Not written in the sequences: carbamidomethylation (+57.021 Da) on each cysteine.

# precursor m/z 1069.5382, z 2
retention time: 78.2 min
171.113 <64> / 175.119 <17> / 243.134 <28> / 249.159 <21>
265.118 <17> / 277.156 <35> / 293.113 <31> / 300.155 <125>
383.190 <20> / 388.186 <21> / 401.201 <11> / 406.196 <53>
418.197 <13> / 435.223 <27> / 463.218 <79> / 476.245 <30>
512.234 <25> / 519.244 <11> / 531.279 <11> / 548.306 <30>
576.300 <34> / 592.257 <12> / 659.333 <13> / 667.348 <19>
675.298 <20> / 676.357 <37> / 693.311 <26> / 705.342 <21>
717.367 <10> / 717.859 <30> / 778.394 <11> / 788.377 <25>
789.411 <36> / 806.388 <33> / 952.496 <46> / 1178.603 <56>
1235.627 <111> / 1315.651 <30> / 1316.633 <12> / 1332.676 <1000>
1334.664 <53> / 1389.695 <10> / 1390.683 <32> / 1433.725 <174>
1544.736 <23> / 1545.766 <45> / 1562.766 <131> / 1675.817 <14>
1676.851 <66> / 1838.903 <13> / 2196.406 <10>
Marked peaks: 175.119 y1 +R | 476.245 y4 +TAE | 676.357 y6 +SL | 1178.603 y10 | 1235.627 y11 +G | 1332.676 y12 +P | 1433.725 y13 +T | 717.367 y13++ | 1562.766 y14 +E | 1838.903 y16 +YL | 171.113 b2 +GI | 300.155 b3 +E | 463.218 b4 +Y | 576.300 b5 +L | 705.342 b6 +E | 806.388 b7 +T | 659.333 y6-NH3 | 1315.651 y12-NH3 | 788.377 b7-H2O | 435.223 a4 | 548.306 a5 | 778.394 a7 | 243.134 internal IE | 249.159 internal YL-CO | 265.118 internal EY-CO | 277.156 internal YL | 293.113 internal EY | 388.186 internal IEY-H2O | 406.196 internal IEY
Candidate: GIEYLETPGPEYLSLTAER [99%]
Modifications: none
Formula: C96H148N22O33
Calculated mass: 2137.0579 Da
Matched intensity: 81%
Bonds covered: 11 of 18
Protein match: FAD dependent oxidoreductase domain-containing protein (SMACR_02862, A0A8S8ZS38)
Residues: 121-139
Organism: Sordaria macrospora
Precursor neutral mass: 2137.062 Da
Order not shown by the fragments: G1-I2, P10-L13, S14-L15, T16-E18

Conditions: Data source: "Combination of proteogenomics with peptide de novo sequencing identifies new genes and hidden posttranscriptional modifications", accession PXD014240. Taxonomy: Sordaria macrospora. Conditions of this sample: strain: R19027 (wild type); genotype: wild type; genome: PRJNA391581; material: mycelium; time: 7 days; medium: BMM liquid medium; method: trypsin digestion, pH 8. Protease: trypsin.